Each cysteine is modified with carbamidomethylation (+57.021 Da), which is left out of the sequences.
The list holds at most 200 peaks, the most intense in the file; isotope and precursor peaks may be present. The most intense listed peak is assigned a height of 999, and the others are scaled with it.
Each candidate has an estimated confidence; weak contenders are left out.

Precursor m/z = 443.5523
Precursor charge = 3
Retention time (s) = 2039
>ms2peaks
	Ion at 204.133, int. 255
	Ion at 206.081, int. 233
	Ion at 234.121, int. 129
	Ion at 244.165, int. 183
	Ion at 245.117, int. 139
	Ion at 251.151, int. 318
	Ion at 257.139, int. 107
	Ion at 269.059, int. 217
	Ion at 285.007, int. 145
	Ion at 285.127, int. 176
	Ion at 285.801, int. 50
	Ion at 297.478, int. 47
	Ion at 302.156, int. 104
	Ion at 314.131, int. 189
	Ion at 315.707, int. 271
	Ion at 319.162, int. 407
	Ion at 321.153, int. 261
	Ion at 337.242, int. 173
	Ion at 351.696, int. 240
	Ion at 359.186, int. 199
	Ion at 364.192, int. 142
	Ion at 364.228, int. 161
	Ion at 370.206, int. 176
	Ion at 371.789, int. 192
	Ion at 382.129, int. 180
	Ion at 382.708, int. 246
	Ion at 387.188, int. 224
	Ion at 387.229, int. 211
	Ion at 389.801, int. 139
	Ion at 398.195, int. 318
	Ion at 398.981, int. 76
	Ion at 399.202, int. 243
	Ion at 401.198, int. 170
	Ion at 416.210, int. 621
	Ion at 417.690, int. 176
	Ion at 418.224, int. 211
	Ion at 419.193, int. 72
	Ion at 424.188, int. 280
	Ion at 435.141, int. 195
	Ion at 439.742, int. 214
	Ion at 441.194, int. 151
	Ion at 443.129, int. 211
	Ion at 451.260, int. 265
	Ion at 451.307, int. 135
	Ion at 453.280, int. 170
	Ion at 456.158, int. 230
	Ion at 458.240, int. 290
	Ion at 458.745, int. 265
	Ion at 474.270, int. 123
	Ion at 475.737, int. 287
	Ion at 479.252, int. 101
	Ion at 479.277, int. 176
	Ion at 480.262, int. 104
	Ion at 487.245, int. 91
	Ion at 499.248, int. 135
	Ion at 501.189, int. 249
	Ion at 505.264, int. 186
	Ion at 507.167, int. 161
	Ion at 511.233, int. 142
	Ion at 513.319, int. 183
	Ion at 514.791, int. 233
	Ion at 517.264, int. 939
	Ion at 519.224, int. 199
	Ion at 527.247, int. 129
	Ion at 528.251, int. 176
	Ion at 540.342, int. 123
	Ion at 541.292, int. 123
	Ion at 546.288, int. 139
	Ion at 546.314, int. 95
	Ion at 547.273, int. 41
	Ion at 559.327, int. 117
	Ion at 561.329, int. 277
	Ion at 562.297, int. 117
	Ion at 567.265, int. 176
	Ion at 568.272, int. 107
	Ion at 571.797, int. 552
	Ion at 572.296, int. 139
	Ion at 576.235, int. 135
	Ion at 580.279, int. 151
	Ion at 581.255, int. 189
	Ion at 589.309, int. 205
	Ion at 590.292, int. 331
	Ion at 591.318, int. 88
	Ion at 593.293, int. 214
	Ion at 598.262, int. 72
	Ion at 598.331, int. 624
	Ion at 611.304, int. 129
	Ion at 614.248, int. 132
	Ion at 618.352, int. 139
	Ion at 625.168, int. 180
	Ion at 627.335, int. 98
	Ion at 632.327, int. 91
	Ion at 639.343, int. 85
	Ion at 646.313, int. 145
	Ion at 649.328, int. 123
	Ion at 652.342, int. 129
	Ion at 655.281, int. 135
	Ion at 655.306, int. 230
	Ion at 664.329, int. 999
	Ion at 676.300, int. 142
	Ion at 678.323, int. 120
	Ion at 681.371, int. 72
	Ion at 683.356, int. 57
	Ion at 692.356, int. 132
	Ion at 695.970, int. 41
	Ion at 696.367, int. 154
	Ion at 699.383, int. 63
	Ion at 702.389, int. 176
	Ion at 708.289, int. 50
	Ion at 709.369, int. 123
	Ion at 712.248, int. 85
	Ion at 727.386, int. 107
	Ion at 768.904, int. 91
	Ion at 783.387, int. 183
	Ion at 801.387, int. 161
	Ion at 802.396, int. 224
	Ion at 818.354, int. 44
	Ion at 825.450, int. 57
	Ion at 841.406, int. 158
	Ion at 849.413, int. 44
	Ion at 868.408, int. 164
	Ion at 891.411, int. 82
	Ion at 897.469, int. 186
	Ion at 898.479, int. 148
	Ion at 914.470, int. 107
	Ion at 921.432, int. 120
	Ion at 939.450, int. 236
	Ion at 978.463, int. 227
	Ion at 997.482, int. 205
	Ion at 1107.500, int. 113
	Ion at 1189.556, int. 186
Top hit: GEDLLHFTPDGK (0.99)
Mods: none
Theoretical neutral mass: 1327.6408 Da
Precursor error: -4.3 ppm
Intensity explained: 20%
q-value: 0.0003
Observed mass: 1327.635 Da
Peak annotations: 664.329 is y6; 517.264 is y5; 416.210 is y4; 571.797 is y10²⁺; 319.162 is y3; 204.133 is y2; 783.387 is y7-H2O; 401.198 is y7²⁺; 801.387 is y7; 646.313 is y6-H2O; 572.296 is y10²⁺ M+1; 499.248 is y5-H2O; 1107.500 is b10-H2O; 914.470 is y8

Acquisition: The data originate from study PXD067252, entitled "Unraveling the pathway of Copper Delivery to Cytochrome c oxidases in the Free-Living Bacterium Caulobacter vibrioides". The sample material stems from Caulobacter vibrioides NA1000. Recorded for this sample: strain: NA1000; material: whole cells. Proteolytic enzyme: trypsin. The data come from timsTOF Pro.